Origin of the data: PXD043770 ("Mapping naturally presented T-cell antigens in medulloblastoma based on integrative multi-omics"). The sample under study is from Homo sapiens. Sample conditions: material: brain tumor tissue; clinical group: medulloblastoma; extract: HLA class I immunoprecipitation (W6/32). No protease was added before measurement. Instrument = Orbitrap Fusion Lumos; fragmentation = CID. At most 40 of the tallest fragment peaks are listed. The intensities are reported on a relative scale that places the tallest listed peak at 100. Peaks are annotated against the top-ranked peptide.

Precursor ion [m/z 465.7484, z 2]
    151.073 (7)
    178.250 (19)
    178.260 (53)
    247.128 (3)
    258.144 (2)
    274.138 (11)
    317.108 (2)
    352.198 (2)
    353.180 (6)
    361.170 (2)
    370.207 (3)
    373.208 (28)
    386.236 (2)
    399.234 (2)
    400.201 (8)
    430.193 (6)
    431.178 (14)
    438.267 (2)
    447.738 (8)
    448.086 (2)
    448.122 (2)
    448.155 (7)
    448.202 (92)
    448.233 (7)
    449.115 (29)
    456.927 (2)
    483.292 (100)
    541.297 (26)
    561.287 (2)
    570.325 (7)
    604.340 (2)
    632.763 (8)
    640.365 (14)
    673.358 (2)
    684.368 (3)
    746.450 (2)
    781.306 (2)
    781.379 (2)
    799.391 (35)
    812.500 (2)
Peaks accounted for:
* 247.128 = y2
* 361.170 = y3
* 448.202 = y4
* 561.287 = y5
* 370.207 = b4
* 483.292 = b5
* 570.325 = b6
* 684.368 = b7
* 799.391 = b8
* 430.193 = y4-18
* 431.178 = y4-17
* 352.198 = b4-18
* 353.180 = b4-17
* 781.379 = b8-18
* 317.108 = int SND
ID: QVAAISNDL
Assignment confidence: 98%
Mods: none
Bond coverage: 5 of 8
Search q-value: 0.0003
Species: Homo sapiens